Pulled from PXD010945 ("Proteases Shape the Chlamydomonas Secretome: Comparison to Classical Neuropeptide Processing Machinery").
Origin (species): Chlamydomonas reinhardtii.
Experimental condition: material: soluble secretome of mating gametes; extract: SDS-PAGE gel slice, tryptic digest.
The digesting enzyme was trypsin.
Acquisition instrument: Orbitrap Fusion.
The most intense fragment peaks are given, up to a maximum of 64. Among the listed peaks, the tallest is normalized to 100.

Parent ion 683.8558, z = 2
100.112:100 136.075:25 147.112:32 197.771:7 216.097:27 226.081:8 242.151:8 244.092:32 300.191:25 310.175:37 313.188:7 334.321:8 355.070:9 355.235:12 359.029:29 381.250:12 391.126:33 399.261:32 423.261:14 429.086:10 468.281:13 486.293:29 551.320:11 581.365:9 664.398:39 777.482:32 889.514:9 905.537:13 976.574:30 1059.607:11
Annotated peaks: 664.40: y5, 310.18: y2, 391.13: b3, 777.48: y6, 147.11: y1, 244.09: b2, 976.57: y8, 216.10: a2, 136.08: immonium Y, 423.26: y3, 905.54: y7, 355.24: internal QIL, 551.32: y4, 242.15: internal QI, 226.08: b2-H2O, 313.19: internal AQI
Proposed peptides:
1. NEM[+15.9949]AQILQLYK (prob. 0.99)
Modified residues: oxidation on M3 | Calculated mass: 1365.6962 Da | Mass error: +0.6 ppm | Explained intensity: 54% | Cleavages seen: 9 of 10 | Protein: Importin N-terminal domain-containing protein (CHLRE_12g520550v5, A0A2K3D415) | Position in protein: 915-925 | Taxon: Chlamydomonas reinhardtii